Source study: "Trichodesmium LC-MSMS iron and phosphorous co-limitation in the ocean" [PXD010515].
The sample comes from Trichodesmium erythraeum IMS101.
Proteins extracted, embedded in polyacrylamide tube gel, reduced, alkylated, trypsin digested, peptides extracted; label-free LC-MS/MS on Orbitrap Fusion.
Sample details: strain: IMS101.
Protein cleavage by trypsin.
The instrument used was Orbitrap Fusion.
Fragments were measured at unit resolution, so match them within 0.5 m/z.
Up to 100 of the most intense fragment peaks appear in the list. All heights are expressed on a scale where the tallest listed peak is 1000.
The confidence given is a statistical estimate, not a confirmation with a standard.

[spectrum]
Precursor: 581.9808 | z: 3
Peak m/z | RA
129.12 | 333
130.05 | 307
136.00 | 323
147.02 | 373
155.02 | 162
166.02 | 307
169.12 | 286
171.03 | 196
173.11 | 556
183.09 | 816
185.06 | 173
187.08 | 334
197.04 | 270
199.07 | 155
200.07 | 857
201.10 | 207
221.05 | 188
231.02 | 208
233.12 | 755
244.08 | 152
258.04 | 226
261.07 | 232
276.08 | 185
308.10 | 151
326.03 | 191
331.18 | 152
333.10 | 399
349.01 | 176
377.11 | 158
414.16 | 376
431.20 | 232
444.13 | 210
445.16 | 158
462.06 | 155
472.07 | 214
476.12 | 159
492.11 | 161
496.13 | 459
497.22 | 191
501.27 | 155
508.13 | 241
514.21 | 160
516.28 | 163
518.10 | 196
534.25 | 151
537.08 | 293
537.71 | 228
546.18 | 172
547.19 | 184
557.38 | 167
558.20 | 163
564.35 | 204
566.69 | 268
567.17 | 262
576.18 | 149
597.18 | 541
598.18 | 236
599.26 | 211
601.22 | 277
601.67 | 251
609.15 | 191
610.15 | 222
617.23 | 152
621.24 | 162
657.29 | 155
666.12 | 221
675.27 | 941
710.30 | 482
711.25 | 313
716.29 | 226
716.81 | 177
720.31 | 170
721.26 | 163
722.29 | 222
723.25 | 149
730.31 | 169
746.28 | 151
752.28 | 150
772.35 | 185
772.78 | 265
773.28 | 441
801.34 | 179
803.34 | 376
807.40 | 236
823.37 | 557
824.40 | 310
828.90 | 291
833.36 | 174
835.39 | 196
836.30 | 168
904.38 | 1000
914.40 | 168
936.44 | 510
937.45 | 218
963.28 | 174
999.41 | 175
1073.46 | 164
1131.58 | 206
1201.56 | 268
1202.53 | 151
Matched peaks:
m/z 129.12: y1-H2O
m/z 136.00: imm. Y
m/z 147.02: y1
m/z 200.07: b2
m/z 258.04: y2-H2O
m/z 276.08: y2
m/z 333.10: y3
m/z 414.16: b4
m/z 496.13: y4
m/z 497.22: y4 iso1
m/z 537.71: y9²⁺
m/z 576.18: precursor-H2O³⁺
m/z 597.18: y5
m/z 598.18: y5 iso1
m/z 601.22: y11²⁺
m/z 710.30: y6
m/z 716.29: y13²⁺
m/z 773.28: y14²⁺
m/z 823.37: y7
m/z 824.40: y7 iso1
m/z 936.44: y8
m/z 937.45: y8 iso1
m/z 1073.46: y9
m/z 1201.56: y11
m/z 1202.53: y11 iso1
Best hit: AQLTEAGHLLLTYGEK
P(correct): 0.99
Cleavages seen: 13 of 15
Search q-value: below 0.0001
Protein match: Transcriptional regulator, LysR family (Tery_2009, Q113R7)
Measured neutral mass: 1742.921 Da
Residues the ladder does not order: A1-Q2, A6-G7